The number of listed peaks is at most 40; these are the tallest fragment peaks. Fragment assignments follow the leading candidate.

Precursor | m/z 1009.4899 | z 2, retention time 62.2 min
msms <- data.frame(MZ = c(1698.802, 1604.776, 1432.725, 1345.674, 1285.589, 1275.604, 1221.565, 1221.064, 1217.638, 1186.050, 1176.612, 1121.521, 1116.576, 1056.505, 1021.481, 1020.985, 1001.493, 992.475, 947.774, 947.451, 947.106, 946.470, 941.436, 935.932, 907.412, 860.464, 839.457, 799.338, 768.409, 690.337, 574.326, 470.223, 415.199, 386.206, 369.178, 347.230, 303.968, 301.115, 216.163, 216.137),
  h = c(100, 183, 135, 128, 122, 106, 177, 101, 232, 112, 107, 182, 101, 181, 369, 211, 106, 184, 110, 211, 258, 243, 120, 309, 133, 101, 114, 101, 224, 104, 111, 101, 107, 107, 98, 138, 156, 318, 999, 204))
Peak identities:
| m/z | ion |
|---|---|
| 301.12 | b3+ |
| 347.23 | y3+ |
| 860.46 | y8+ |
| 1116.58 | y10+ |
| 1217.64 | y11+ |
| 1345.67 | y13+ |
| 1432.73 | y14+ |
| 1604.78 | y16+ |
Peptide: DQGLGDSGATQQEAEALSLK
Reliability: 0.90
Mods: none | Chemical formula: C82H136N24O35 | Intensity explained: 19% | Bond coverage: 8 of 19 | Protein: Nesprin-2 (SYNE2, F1MF78) | Taxon: Bos taurus | Precursor neutral mass: 2016.965 Da

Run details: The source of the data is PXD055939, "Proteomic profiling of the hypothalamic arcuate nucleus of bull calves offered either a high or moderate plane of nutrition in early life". Biological source: Bos taurus. Tissue homogenised with beads, protein extracted and digested with the PreOmics iST kit; peptides in 3% acetonitrile/0.1% formic acid analysed by label-free nanoLC-MS/MS on an M-Class UPLC coupled to a Q Exactive HF-X; MaxQuant/Andromeda search. Conditions of this sample: material: hypothalamic arcuate nucleus. The proteins underwent trypsin digestion. The method of fragmentation was HCD.